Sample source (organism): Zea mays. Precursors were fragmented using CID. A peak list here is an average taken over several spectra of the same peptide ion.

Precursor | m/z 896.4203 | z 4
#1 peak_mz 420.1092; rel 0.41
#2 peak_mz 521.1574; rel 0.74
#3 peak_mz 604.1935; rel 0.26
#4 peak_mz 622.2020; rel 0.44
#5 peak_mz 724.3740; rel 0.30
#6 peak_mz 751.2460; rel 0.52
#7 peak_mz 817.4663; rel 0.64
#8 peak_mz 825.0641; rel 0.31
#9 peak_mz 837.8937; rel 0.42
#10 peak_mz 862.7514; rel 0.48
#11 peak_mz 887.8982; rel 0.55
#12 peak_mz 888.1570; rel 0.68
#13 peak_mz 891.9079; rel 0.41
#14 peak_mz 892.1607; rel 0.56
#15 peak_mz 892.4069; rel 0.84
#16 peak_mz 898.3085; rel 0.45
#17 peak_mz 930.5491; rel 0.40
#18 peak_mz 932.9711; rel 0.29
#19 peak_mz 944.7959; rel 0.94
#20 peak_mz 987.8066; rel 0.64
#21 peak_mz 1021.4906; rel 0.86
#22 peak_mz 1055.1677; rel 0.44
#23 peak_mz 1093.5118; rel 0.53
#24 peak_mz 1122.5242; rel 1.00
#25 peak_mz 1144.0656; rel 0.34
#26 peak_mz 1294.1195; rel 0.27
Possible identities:
1) GC[Carbamidomethyl]SDTTEFVNWDGIHYTEAANFHIASQILTGK: good
Formula: C158H232N42O52S
Calculated mass: 3581.6521 Da
Share of listed intensity explained: 75%
Backbone bonds with an ion: 10 of 31
Identified fragments:
y_8 817.4663
y_9 930.5491
y_20 3+ 724.3740
y_23 3+ 862.7514
y_25 3+ 944.7959
y_26 3+ 987.8066
y_27 3+ 1021.4906
y_28 3+ 1055.1677
y_30 3+ 1122.5242
b_4 420.1092
b_5 521.1574
b_6 622.2020
b_7 751.2460
b_8 898.3085
b_6-H2O 604.1935
parent-H2O 4+ 891.9079
parent-NH3 4+ 892.1607
parent-NH3 4+ 13C 892.4069